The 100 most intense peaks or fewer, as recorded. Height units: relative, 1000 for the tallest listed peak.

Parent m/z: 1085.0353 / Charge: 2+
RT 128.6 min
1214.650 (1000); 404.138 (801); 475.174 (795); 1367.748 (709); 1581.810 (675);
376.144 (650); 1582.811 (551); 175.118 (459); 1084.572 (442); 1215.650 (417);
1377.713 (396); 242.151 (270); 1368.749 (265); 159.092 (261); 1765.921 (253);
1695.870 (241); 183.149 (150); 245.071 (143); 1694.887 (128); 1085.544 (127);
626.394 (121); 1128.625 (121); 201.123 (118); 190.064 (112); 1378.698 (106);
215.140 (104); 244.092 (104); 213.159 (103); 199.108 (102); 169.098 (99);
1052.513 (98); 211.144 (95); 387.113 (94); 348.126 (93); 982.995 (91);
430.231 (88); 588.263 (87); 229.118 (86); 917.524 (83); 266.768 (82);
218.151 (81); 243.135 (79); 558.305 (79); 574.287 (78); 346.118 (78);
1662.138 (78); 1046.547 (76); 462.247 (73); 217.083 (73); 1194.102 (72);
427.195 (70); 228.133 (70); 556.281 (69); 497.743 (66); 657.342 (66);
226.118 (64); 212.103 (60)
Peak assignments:
- y1, 175.118
- y7, 917.524
- y10, 1214.650
- y11, 1377.713
- y13, 1581.810
- y14, 1694.887
- y15, 1765.921
- b2, 404.138
- b3, 475.174
- b4, 588.263
- a1, 190.064
- a2, 376.144
- internal PA, 169.098
- internal IT, 215.140
- internal ALG, 242.151
- internal EI, 243.135
- Imm-W, 159.092
- y10 13C, 1215.650
- y13 13C, 1582.811
Shortlist:
- (+57.02)-C(+57.02)WALGFYPAEITLTWQR: tentative

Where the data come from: The material is from Homo sapiens. Cells lysed in urea/thiourea/CHAPS buffer, proteins stacked in acrylamide gel, in-gel trypsin digestion; label-free LC-MS on Ultimate 3000 RSLC with 2 h gradient and Q Exactive Plus, data-dependent top10; MaxQuant LFQ. Proteins were digested with trypsin. Ion dissociation was performed by HCD.